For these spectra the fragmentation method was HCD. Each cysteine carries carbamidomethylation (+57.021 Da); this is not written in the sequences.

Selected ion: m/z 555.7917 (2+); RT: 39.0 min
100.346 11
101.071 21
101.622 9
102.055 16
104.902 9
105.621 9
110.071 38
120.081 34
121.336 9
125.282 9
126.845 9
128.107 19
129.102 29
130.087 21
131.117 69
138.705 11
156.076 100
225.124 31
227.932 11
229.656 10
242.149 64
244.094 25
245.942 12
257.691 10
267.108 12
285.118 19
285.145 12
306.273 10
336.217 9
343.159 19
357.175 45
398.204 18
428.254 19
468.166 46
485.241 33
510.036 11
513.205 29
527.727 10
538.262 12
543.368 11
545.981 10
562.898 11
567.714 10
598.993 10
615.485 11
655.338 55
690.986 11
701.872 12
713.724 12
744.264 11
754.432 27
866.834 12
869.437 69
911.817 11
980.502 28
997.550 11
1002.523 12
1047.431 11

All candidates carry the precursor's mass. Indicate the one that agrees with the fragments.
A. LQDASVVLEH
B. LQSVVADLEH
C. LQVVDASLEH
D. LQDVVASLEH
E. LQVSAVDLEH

Chosen: D (LQDVVASLEH). For the b and y ions, the match counts are 6 for A, 6 for B, 6 for C, 8 for D and 6 for E.

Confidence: near certain, 99%
Annotation:
| m/z | ion |
|---|---|
| 101.07 | imm Q |
| 102.06 | imm E |
| 110.07 | imm H |
| 156.08 | y1 |
| 225.12 | b2-NH3 |
| 242.15 | b2 |
| 244.09 | internal-QD |
| 267.11 | y2-H2O |
| 285.12 | y2 |
| 343.16 | internal-QDV |
| 357.18 | b3 |
| 398.20 | y3 |
| 485.24 | y4 |
| 538.26 | y5-H2O |
| 655.34 | y6 |
| 869.44 | y8 |